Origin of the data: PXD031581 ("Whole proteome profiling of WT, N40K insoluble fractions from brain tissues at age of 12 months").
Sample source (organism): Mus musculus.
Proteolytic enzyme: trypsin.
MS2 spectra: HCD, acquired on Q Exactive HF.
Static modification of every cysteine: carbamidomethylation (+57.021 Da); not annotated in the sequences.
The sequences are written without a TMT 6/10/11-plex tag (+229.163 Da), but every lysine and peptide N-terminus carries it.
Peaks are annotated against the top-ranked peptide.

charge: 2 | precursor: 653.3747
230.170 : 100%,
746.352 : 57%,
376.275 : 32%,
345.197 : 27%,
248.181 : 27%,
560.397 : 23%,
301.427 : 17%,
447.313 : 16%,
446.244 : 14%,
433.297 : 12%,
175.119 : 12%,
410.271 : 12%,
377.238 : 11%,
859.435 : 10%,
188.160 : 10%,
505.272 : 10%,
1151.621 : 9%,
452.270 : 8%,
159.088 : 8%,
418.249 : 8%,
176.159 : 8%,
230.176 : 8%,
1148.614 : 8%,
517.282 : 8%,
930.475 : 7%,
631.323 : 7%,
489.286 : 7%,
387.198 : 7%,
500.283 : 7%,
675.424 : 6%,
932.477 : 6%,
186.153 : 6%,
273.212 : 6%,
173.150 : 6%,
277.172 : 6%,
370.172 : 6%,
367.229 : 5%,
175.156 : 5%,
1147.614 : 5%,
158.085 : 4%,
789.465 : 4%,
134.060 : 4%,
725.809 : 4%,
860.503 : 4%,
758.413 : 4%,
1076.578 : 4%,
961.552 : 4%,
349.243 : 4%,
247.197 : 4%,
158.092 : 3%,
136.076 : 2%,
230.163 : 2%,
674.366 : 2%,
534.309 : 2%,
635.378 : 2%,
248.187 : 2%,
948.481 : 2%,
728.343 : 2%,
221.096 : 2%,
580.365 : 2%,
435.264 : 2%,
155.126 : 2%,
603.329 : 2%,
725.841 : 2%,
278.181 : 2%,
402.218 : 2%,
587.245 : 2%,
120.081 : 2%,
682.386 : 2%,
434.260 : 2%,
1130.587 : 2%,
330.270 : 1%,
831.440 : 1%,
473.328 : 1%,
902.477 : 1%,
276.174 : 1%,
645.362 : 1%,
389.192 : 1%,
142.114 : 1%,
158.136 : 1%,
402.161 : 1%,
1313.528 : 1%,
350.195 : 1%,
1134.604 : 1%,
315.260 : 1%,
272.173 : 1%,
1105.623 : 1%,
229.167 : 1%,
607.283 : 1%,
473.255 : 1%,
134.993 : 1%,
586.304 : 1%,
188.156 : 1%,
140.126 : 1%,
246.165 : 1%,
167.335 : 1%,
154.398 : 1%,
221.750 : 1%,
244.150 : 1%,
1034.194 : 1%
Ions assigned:
| m/z | ion |
|---|---|
| 376.275 | y1 +K |
| 447.313 | y2 +A |
| 560.397 | y3 +L |
| 675.424 | y4 +D |
| 789.465 | y5 +N |
| 860.503 | y6 +A |
| 961.552 | y7 +T |
| 345.197 | b1 +D |
| 446.244 | b2 +T |
| 517.282 | b3 +A |
| 631.323 | b4 +N |
| 746.352 | b5 +D |
| 859.435 | b6 +L |
| 930.475 | b7 +A |
| 728.343 | b5-H2O |
| 418.249 | a2 |
| 489.286 | a3 |
| 603.329 | a4 |
| 831.440 | a6 |
| 902.477 | a7 |
| 402.161 | int(TAND) |
| 230.170 | whole tag |
Possible identities: {"DTANDLAK": "near certain"}
Elemental formula: C50[13C]8H98N12[15N]2O19; Monoisotopic mass: 1304.7342 Da; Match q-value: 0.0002; Order taken from the database: none